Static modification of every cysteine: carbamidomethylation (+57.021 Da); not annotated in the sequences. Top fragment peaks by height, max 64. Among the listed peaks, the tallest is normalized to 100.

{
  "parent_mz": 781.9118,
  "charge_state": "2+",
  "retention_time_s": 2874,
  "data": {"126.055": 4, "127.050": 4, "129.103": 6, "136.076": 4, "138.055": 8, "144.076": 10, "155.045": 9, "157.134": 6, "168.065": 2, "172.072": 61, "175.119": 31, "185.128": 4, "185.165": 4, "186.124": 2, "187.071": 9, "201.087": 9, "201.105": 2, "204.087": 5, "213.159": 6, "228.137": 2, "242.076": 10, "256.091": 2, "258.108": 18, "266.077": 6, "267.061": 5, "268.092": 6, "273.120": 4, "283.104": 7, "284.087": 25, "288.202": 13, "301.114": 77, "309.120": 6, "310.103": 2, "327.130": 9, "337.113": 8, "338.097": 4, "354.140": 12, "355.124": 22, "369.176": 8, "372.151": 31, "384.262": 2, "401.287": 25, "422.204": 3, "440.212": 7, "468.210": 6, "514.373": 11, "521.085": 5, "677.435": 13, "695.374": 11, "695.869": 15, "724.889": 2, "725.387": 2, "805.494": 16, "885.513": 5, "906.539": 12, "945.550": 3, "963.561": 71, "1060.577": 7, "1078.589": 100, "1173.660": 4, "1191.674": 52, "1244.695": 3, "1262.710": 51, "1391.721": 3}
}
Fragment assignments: 175.119: y1, 288.202: y2, 401.287: y3, 514.373: y4, 677.435: y5, 805.494: y6, 906.539: y7, 963.561: y8, 1078.589: y9, 1191.674: y10, 1262.710: y11, 724.889: y13 2+, 172.072: b2, 301.114: b3, 372.151: b4, 384.262: y3-NH3, 945.550: y8-H2O, 1060.577: y9-H2O, 1173.660: y10-H2O, 1244.695: y11-H2O, 155.045: b2-NH3, 283.104: b3-H2O, 284.087: b3-NH3, 354.140: b4-H2O, 355.124: b4-NH3, 468.210: b5-NH3, 144.076: a2, 273.120: a3, 157.134: internal AL-CO, 185.128: internal AL, 187.071: internal GE, 201.087: internal EA, 258.108: internal GEA, 136.076: imm. Y, 725.387: y13 2+ isotope
Best hit: NGEALDGTQYILIR - secure, 99%
Mods: none
Calculated mass: 1561.8100 Da
Bond coverage: 13 of 13
From protein: Large ribosomal subunit protein bL9 (rplI, B8GVN4)
Protein's organism: Caulobacter vibrioides
Observed mass: 1561.809 Da

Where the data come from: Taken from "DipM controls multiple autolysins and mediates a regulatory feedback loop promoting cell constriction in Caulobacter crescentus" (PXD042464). Species sampled: Caulobacter vibrioides. Proteins were subjected to digestion with trypsin. These are HCD spectra acquired on Q Exactive Plus.